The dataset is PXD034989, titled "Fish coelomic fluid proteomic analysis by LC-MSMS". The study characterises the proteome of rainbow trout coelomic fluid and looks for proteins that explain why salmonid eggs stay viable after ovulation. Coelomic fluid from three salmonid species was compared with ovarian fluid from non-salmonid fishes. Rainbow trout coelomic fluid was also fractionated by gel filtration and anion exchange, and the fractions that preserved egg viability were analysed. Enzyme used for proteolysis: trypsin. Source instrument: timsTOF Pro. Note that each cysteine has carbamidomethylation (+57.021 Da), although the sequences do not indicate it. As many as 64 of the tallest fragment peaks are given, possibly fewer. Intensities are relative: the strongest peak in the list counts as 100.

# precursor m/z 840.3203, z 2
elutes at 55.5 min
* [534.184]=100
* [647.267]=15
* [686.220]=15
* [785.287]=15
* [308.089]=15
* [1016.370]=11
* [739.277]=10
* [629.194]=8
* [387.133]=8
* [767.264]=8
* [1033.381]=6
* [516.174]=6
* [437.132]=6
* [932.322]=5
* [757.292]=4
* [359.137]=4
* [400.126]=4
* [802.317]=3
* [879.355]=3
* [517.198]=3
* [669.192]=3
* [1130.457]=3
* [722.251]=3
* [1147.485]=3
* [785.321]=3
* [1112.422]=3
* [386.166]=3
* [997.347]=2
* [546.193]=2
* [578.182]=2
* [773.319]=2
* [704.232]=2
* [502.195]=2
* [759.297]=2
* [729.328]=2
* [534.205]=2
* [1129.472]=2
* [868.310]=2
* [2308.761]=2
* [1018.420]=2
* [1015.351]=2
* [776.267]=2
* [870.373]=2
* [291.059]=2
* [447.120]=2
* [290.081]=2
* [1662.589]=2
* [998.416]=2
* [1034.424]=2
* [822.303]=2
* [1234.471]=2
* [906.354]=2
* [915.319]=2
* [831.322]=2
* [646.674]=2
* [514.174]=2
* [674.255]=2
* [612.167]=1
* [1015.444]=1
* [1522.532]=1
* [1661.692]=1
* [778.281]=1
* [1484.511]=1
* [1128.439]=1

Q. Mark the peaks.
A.
m/z 308.089: y2+
m/z 437.132: y3+
m/z 534.184: y4+
m/z 647.267: y5+
m/z 400.126: b3+
m/z 514.174: b4+
m/z 629.194: b5+
m/z 686.220: b6+
m/z 785.287: b7+
m/z 932.322: b8+
m/z 1033.381: b9+
m/z 290.081: y2-H2O+
m/z 516.174: y4-H2O+
m/z 612.167: b5-NH3+
m/z 669.192: b6-NH3+
m/z 767.264: b7-H2O+
m/z 1015.351: b9-H2O+
m/z 1128.439: b10-H2O+
m/z 757.292: a7+
m/z 831.322: precursor-H2O++
m/z 386.166: NDGV internal
m/z 387.133: PEC internal

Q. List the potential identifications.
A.
* (-17.03)-QQCNDGVM(+15.99)TLPECE	99%

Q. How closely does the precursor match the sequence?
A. Referenced to the computed m/z of 840.3209, the error is -0.8 ppm.

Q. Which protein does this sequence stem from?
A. Complement factor H-like isoform X1 (LOC113064969, A0A6P6M5B8, Carassius auratus), residues 1300 to 1313.